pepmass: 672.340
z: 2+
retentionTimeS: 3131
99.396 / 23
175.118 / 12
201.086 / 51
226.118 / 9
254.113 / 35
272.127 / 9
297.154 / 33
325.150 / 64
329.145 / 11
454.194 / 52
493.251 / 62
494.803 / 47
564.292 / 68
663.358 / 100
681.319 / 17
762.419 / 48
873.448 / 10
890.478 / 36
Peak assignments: 175.118 -> y1 +R | 493.251 -> y4 +GFN | 564.292 -> y5 +A | 663.358 -> y6 +V | 762.419 -> y7 +V | 890.478 -> y8 +Q | 254.113 -> b3 +[Gln->pyro-Glu]-QAA | 325.150 -> b4 +A | 454.194 -> b5 +E | 681.319 -> b7 +QV | 873.448 -> y8-NH3 | 226.118 -> a3 | 297.154 -> a4 | 201.086 -> internal-AE | 329.145 -> internal-AEQ
Sequences that fit: {"[Gln->pyro-Glu]-QAAAEQVVAGFNR": "99%"}
Mods: cyclisation to pyroglutamate on the N-terminus | Formula: C58H90N18O19 | Calculated monoisotopic mass: 1342.6630 Da | Cleavages seen: 8 of 12 | From protein: Prefoldin subunit 2 (LOC108700410, A0A1L8F506) | Position in protein: 38-50 | Measured neutral mass: 1342.665 Da

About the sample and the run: Biological source: Xenopus laevis. Peptides were generated by digestion with trypsin. Instrument for these spectra: Q Exactive Plus.